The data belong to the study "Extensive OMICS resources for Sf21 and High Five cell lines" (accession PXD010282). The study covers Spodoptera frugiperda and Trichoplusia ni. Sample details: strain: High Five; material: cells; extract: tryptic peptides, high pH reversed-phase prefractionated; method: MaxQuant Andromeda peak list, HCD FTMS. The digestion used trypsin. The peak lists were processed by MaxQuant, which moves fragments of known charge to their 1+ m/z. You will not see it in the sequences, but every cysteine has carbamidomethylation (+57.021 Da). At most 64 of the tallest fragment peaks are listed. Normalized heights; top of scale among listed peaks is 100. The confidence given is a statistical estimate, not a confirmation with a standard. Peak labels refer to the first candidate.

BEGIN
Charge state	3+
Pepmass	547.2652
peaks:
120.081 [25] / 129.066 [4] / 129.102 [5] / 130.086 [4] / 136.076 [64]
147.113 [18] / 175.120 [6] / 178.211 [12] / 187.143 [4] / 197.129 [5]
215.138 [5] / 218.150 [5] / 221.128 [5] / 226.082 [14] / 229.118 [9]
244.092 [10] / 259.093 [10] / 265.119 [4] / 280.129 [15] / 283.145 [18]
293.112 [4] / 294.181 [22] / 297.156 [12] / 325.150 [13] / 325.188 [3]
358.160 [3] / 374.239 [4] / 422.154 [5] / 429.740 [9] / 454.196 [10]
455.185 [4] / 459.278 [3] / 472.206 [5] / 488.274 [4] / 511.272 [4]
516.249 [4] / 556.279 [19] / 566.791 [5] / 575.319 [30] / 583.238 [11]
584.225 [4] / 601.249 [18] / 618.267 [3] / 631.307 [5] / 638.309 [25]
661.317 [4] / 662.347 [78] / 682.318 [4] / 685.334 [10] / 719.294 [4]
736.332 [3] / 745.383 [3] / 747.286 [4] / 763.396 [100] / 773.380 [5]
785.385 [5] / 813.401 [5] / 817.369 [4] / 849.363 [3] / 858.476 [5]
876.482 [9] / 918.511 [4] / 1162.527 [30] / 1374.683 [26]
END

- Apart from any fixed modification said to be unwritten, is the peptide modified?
  No, nothing to report.

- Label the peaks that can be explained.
  763.40 = y7, 662.35 = y6, 136.08 = imm(Y), 575.32 = y5, 601.25 = b5, 147.11 = y1, 226.08 = b2-H2O, 325.15 = b3-H2O, 583.24 = b5-H2O, 259.09 = int(EE), 454.20 = b4-H2O, 244.09 = b2, 429.74 = y8-H2O++, 229.12 = int(VE), 876.48 = y8, 858.48 = y8-H2O, 422.15 = int(EEY), 472.21 = b4, 129.10 = y1-H2O, 197.13 = int(LT-H2O), 215.14 = int(LT), 584.23 = b5-NH3, 130.09 = y1-NH3, 265.12 = int(EY-CO), 293.11 = int(EY), 747.29 = b6-NH3, 374.24 = y3, 511.27 = y9-H2O++, 187.14 = int(LT-CO), 455.19 = b4-NH3, 358.16 = int(VEE), 745.38 = y7-H2O

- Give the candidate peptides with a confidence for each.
  ENVEEYLTSSNNLK, 0.99